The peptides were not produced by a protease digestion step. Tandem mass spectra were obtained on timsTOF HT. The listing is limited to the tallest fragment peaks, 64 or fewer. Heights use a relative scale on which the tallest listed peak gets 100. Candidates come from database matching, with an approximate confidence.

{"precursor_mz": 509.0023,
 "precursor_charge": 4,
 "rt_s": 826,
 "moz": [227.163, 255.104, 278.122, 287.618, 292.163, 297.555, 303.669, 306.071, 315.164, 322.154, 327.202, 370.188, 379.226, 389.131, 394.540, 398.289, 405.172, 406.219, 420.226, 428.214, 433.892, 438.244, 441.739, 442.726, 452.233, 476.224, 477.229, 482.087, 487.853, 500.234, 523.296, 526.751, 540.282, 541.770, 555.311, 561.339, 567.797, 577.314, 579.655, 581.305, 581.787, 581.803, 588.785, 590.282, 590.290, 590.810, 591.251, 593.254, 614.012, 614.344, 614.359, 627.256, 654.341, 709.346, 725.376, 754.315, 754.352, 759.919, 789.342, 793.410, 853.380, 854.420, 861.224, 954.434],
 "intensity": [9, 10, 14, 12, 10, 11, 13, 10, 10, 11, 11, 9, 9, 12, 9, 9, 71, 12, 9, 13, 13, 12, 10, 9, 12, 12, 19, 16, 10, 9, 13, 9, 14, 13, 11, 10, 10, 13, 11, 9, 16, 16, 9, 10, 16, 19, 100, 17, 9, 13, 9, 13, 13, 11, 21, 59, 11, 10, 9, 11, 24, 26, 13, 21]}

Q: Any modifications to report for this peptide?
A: No reportable modification.

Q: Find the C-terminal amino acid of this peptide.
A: Aspartate (D)

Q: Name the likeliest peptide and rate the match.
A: VKHASMAEPKTVYWDRD
P(correct): 0.99

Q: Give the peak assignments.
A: {"287.618": "y4-17^2", "327.202": "internal PKT", "405.172": "y3", "523.296": "b5", "540.282": "b10^2", "541.770": "y8^2", "581.787": "y9-17^2", "581.803": "b11-18^2", "590.290": "y9^2", "590.810": "b11^2", "591.251": "y4", "654.341": "b6", "725.376": "b7", "754.315": "y5", "853.380": "y6", "854.420": "b8", "954.434": "y7"}

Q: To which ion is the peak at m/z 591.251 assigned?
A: The ion observed at m/z 591.251 is y4. It represents the last 4 residues (WDRD), charge 1+.

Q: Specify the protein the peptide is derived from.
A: Beta-2-microglobulin (B2m, P01887), residues 102 to 118.

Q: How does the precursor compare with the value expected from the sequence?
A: That is an error of -1.7 ppm, since the calculated m/z is 509.0032.

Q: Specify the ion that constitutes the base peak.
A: Peak m/z 591.251 -> y4: the last 4 residues (WDRD), charge 1+.